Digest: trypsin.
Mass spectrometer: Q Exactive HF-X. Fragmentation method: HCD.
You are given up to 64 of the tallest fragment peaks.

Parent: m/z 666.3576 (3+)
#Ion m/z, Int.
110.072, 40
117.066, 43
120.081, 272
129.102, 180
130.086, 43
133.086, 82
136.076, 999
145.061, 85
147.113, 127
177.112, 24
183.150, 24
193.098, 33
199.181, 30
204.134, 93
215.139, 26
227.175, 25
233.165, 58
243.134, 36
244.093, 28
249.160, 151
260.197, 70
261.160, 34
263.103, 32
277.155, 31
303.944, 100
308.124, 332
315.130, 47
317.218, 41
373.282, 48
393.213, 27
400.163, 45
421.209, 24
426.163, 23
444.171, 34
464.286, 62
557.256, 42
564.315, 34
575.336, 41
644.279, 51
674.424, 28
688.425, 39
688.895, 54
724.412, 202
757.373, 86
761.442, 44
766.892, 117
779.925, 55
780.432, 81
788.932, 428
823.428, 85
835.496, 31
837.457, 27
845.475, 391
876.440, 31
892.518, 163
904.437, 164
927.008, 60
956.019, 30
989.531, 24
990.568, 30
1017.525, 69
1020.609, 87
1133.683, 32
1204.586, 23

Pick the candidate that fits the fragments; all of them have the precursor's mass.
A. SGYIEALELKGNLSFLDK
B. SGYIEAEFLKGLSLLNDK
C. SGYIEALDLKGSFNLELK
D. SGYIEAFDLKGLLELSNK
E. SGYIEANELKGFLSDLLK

E, which is SGYIEANELKGFLSDLLK. For the b and y ions, the match counts are 9 for A, 9 for B, 10 for C, 10 for D and 16 for E.

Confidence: very high, 99%
Peak annotations: a2 117.066; immonium F 120.081; y1-H2O 129.102; y1-NH3 130.086; immonium Y 136.076; b2 145.061; y1 147.113; int. LL-CO 199.181; int. IE-CO 215.139; int. LL 227.175; int. FL-CO 233.165; int. IE 243.134; int. NE 244.093; int. YI-CO 249.160; y2 260.197; int. FL 261.160; int. YI 277.155; b3 308.124; int. EAN 315.130; y3 373.282; a4 393.213; b4 421.209; int. EANE 444.171; y5 575.336; y6 688.425; y12++ 688.895; y13++ 724.412; y14-H2O++ 779.925; y14-H2O++ isotope 780.432; y14++ 788.932; y7 835.496; y15++ 845.475; y8 892.518; y16++ 927.008; y9 1020.609
Apparently also in the isolation window: FDHPFLFIIFEEHTQSPIFLGK, charge 4, m/z 666.35; its peaks: y2 204.134; b2 263.103; y3 317.218; b3 400.163; y4 464.286; b5 644.279; y6 674.424; b7 904.437; y9 990.568; b8 1017.525